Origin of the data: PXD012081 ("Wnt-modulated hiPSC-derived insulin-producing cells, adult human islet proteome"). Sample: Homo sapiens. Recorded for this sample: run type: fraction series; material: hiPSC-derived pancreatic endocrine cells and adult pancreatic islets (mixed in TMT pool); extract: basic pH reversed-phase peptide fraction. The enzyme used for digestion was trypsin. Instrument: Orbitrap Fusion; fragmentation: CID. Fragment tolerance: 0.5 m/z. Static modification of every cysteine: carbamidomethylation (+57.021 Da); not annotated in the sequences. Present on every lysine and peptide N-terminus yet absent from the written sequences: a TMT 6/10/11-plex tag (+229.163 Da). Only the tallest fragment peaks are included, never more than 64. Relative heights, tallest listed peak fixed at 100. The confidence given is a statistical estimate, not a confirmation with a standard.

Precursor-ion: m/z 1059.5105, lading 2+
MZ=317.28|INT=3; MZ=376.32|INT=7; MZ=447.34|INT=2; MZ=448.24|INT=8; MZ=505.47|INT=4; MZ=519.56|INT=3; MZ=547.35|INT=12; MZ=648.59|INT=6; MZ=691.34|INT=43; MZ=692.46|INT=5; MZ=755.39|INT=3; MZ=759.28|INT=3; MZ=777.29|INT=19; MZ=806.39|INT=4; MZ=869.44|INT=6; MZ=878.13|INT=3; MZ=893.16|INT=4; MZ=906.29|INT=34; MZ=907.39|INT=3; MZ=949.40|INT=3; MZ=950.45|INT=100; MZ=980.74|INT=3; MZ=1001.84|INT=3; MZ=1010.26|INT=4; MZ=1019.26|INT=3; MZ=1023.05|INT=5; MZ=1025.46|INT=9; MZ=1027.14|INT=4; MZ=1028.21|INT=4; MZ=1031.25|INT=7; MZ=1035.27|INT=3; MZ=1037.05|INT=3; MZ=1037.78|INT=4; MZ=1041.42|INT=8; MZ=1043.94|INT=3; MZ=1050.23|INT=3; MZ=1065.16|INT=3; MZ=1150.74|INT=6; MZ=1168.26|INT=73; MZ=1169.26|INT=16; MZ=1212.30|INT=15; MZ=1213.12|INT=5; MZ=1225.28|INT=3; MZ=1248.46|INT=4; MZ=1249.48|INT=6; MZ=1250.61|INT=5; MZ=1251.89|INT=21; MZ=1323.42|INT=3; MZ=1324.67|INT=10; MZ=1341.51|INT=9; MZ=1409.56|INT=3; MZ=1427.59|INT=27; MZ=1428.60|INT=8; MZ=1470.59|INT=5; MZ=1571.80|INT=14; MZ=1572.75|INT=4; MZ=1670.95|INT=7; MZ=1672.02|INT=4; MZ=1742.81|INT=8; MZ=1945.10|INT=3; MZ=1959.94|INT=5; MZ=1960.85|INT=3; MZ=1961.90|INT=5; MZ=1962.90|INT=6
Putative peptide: SMVTEEFN[+0.9840]GSDWEK
Posterior probability: 99%
PTMs: deamidation on N8; Chemical formula: C87[13C]8H142N18[15N]2O32S; Calculated mass: 2117.0029 Da; Precursor error: +1.7 ppm; Taxon: Homo sapiens; Measured neutral mass: 2117.006 Da; Order taken from the database: F7-N8, G9-S10
Peaks accounted for: y1 376.32 | y2 505.47 | y3 691.34 | y4 806.39 | y6 950.45 | y8 1212.30 | y9 1341.51 | y10 1470.59 | y11 1571.80 | b1 317.28 | b2 448.24 | b3 547.35 | b5 777.29 | b6 906.29 | b8 1168.26 | b11 1427.59 | b13 1742.81 | y9-NH3 1324.67 | b5-H2O 759.28 | b11-H2O 1409.56 | a7 1025.46 | y3 iso1 692.46 | b6 iso1 907.39 | b8 iso1 1169.26 | y8 iso1 1213.12 | b11 iso1 1428.60 | y11 iso1 1572.75